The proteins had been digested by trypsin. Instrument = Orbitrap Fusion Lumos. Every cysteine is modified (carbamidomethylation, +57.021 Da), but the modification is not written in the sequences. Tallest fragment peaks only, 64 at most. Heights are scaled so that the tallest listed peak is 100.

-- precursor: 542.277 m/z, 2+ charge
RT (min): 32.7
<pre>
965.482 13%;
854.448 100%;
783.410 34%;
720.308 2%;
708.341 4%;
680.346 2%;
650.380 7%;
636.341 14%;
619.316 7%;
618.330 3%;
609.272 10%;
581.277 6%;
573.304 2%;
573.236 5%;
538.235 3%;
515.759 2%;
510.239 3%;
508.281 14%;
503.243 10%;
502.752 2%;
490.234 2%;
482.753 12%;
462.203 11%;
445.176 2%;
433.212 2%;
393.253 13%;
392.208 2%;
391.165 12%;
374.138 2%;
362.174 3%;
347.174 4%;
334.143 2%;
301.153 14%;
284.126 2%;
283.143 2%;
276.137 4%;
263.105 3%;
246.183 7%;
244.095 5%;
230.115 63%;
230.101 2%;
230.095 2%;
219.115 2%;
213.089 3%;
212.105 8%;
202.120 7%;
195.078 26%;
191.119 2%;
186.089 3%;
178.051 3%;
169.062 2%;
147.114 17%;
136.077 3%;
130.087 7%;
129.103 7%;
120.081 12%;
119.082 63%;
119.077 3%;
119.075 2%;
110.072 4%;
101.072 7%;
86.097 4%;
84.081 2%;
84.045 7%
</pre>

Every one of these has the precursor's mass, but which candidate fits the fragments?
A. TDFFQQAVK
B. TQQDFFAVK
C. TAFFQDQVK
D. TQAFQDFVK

TQAFQDFVK, choice D. The b and y ion matches total 2 for A, 4 for B, 2 for C and 10 for D.

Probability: 99%
Labelled peaks: 854.448 (y7), 230.115 (b2), 783.410 (y6), 147.114 (y1), 301.153 (b3), 508.281 (y4), 636.341 (y5), 965.482 (y8-NH3), 393.253 (y3), 120.081 (imm F), 482.753 (y8-H2O++), 391.165 (internal FQD), 462.203 (internal AFQD), 212.105 (b2-H2O), 130.087 (y1-NH3), 101.072 (imm Q), 246.183 (y2), 129.103 (y1-H2O), 202.120 (a2), 619.316 (y5-NH3), 84.045 (imm Q-NH3), 244.095 (internal QD), 347.174 (internal QAF), 276.137 (internal FQ), 538.235 (internal FQDF), 213.089 (b2-NH3), 618.330 (y5-H2O), 362.174 (internal DFV), 263.105 (internal DF), 490.234 (internal QDFV), 284.126 (b3-NH3), 84.081 (imm K-NH3), 283.143 (b3-H2O), 191.119 (internal AF-CO), 219.115 (internal AF), 392.208 (y6++)